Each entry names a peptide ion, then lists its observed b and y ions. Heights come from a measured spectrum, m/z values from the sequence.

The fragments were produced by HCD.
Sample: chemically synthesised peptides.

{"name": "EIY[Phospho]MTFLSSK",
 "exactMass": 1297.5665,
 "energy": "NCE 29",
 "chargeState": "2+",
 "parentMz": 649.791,
 "mz_array": [147.11, 234.14, 243.13, 321.18, 434.26, 486.16, 581.33, 585.27, 682.38, 813.42, 1056.45],
 "intensity_array": [2100, 2300, 600, 8301, 5000, 300, 5698, 1100, 7700, 4800, 10000],
 "ann": ["y1", "y2", "b2", "y3", "y4", "b3", "y5", "y9 2+", "y6", "y7", "y8"]}

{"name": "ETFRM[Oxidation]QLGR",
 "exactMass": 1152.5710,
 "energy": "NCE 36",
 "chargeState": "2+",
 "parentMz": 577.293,
 "mz_array": [175.12, 231.10, 232.14, 345.22, 473.28, 512.77, 534.27, 620.32, 809.36, 922.45, 979.47],
 "intensity_array": [10000, 2279, 5190, 3291, 4304, 1646, 2532, 1772, 886, 380, 506],
 "ann": ["y1", "b2", "y2", "y3", "y4", "y8 2+", "b4", "y5", "b6", "b7", "b8"]}

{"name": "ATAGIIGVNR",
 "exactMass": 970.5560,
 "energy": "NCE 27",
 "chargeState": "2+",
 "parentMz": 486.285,
 "mz_array": [173.09, 175.12, 279.67, 289.16, 301.15, 336.21, 388.23, 400.24, 414.23, 445.25, 450.77, 527.32, 558.34, 671.42, 728.44, 799.48, 900.53],
 "intensity_array": [1801, 300, 100, 500, 2100, 100, 600, 200, 1500, 6401, 200, 300, 10000, 1500, 4900, 5498, 200],
 "ann": ["b2", "y1", "y5 2+", "y2", "b4", "y6 2+", "y3", "y8 2+", "b5", "y4", "y9 2+", "b6", "y5", "y6", "y7", "y8", "y9"]}

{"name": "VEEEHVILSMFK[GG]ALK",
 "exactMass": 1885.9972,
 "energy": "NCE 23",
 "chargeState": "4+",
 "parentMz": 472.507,
 "mz_array": [147.11, 229.12, 260.20, 287.19, 312.63, 331.23, 360.72, 362.17, 426.24, 469.76, 475.25, 518.77, 519.60, 526.30, 543.28, 553.64, 582.84, 584.29, 596.65, 624.26, 720.44, 723.33, 836.41, 851.48, 938.51, 949.50, 1036.53],
 "intensity_array": [7598, 7998, 4600, 1700, 1200, 10000, 4299, 2000, 2300, 2500, 3101, 5200, 2900, 1801, 1400, 6699, 1801, 1300, 9102, 2900, 9702, 1801, 2900, 1899, 2900, 2600, 3999],
 "ann": ["y1", "b2", "y2", "y4 2+", "b5 2+", "y3", "y5 2+", "b6 2+", "y6 2+", "y7 2+", "b8 2+", "b9 2+", "b12 3+", "y8 2+", "b13 3+", "y13 3+", "y9 2+", "b10 2+", "y14 3+", "b5", "y5", "b6", "b7", "y6", "y7", "b8", "b9"]}

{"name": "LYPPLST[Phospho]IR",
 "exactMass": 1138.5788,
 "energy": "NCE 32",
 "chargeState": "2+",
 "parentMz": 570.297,
 "mz_array": [175.12, 277.15, 288.20, 383.70, 432.22, 556.25, 669.33, 863.44],
 "intensity_array": [700, 700, 1300, 1600, 10000, 300, 300, 1600],
 "ann": ["y1", "b2", "y2", "y6 2+", "y7 2+", "y4", "y5", "y7"]}

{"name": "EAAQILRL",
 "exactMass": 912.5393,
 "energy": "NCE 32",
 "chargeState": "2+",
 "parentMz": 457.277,
 "mz_array": [132.10, 201.09, 288.20, 400.18, 401.29, 514.37, 642.43, 713.47, 782.45, 784.50],
 "intensity_array": [4319, 1591, 3635, 227, 7954, 10000, 5454, 6138, 4773, 909],
 "ann": ["y1", "b2", "y2", "b4", "y3", "y4", "y5", "y6", "b7", "y7"]}

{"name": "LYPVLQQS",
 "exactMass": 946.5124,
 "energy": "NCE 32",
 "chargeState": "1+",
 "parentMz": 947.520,
 "mz_array": [234.11, 277.15, 362.17, 374.21, 473.28, 475.25, 586.36, 671.37, 714.42, 834.44],
 "intensity_array": [4800, 3701, 2300, 2700, 3401, 1600, 1801, 10000, 1400, 700],
 "ann": ["y2", "b2", "y3", "b3", "b4", "y4", "b5", "y6", "b6", "y7"]}